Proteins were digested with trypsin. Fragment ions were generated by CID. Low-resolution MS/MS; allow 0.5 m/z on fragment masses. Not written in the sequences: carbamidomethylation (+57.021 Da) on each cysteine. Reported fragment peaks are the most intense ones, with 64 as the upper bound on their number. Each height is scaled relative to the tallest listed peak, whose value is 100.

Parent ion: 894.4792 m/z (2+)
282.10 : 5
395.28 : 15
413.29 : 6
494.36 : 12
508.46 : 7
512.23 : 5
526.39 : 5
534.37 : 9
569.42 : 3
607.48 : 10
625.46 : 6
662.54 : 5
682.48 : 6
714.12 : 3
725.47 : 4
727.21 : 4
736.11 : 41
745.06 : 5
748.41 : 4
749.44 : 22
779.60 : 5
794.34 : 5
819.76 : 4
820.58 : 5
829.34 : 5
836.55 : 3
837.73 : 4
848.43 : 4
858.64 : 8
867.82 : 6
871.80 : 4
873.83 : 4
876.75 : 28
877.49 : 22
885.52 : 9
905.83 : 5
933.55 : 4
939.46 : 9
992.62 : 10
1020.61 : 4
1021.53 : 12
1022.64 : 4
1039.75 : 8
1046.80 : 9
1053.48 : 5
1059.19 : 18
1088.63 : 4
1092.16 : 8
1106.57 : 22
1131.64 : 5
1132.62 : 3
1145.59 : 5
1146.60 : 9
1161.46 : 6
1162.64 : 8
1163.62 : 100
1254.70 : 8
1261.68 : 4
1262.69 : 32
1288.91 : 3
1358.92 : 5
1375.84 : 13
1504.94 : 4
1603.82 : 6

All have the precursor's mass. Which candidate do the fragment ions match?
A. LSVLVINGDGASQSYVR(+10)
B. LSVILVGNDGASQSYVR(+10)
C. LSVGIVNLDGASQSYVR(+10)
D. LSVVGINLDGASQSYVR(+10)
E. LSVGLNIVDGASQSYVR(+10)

B, i.e. LSVILVGNDGASQSYVR(+10).

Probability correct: 0.99
Peak identities: 534.37 y4 | 662.54 y5 | 749.44 y6 | 820.58 y7 | 877.49 y8 | 992.62 y9 | 1106.57 y10 | 1163.62 y11 | 1262.69 y12 | 1375.84 y13 | 745.06 y14++ | 413.29 b4 | 526.39 b5 | 625.46 b6 | 682.48 b7 | 1039.75 b11 | 1254.70 b13 | 1504.94 b15 | 1603.82 b16 | 1088.63 y10-H2O | 1145.59 y11-H2O | 1146.60 y11-NH3 | 736.11 y14-H2O++ | 395.28 b4-H2O | 508.46 b5-H2O | 607.48 b6-H2O | 779.60 b8-NH3 | 1021.53 b11-H2O | 885.52 precursor-H2O++